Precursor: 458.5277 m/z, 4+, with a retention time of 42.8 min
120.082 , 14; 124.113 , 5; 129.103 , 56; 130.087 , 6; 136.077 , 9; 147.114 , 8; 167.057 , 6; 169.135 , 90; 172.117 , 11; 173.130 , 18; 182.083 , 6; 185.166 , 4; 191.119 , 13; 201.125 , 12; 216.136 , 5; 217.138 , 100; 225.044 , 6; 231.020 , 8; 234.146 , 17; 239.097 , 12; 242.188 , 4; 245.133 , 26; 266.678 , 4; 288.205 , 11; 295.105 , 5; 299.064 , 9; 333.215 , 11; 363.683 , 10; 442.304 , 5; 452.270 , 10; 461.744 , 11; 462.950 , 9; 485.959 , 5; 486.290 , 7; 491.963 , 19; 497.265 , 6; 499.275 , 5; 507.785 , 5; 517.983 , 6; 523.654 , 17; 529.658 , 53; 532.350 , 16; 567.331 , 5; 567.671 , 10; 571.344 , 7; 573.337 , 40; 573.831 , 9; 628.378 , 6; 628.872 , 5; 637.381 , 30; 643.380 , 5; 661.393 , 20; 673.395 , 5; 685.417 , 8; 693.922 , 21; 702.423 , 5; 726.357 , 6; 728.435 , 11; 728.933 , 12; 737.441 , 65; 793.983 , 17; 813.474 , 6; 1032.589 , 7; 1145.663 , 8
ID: LMLSLKLENKEAKVSK
Match confidence: confident, 99%
Monoisotopic mass: 1830.0649 Da
Explained intensity: 65%
Species: Homo sapiens
Order not fixed by the main ion series: L1-M2, L7-E8, N9-K10, A12-K13
Labelled peaks:
120.082 , 14 n/a; 124.113 , 5 n/a; 129.103 , 56 y1-18; 130.087 , 6 y1-17; 136.077 , 9 n/a; 147.114 , 8 y1; 167.057 , 6 n/a; 169.135 , 90 n/a; 172.117 , 11 n/a; 173.130 , 18 int. LS-28; 182.083 , 6 n/a; 185.166 , 4 n/a; 191.119 , 13 n/a; 201.125 , 12 int. LS; 216.136 , 5 y2-18; 217.138 , 100 a2; 225.044 , 6 n/a; 231.020 , 8 n/a; 234.146 , 17 y2; 239.097 , 12 n/a; 242.188 , 4 int. LK; 245.133 , 26 b2; 266.678 , 4 y5^2+; 288.205 , 11 n/a; 295.105 , 5 n/a; 299.064 , 9 n/a; 333.215 , 11 y3; 363.683 , 10 n/a; 442.304 , 5 int. LSLK; 452.270 , 10 y8^2+; 461.744 , 11 n/a; 462.950 , 9 y12^3+; 485.959 , 5 n/a; 486.290 , 7 n/a; 491.963 , 19 y13^3+; 497.265 , 6 n/a; 499.275 , 5 n/a; 507.785 , 5 y9-18^2+; 517.983 , 6 n/a; 523.654 , 17 n/a; 529.658 , 53 y14^3+; 532.350 , 16 y5; 567.331 , 5 n/a; 567.671 , 10 n/a; 571.344 , 7 n/a; 573.337 , 40 y10^2+; 573.831 , 9 n/a; 628.378 , 6 y11-18^2+; 628.872 , 5 y11-17^2+; 637.381 , 30 y11^2+; 643.380 , 5 y6-18; 661.393 , 20 y6; 673.395 , 5 n/a; 685.417 , 8 y12-17^2+; 693.922 , 21 y12^2+; 702.423 , 5 n/a; 726.357 , 6 n/a; 728.435 , 11 y13-18^2+; 728.933 , 12 y13-17^2+; 737.441 , 65 y13^2+; 793.983 , 17 y14^2+; 813.474 , 6 n/a; 1032.589 , 7 n/a; 1145.663 , 8 y10

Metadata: The sample originates from Homo sapiens. Digestion: trypsin. Precursors were fragmented using HCD.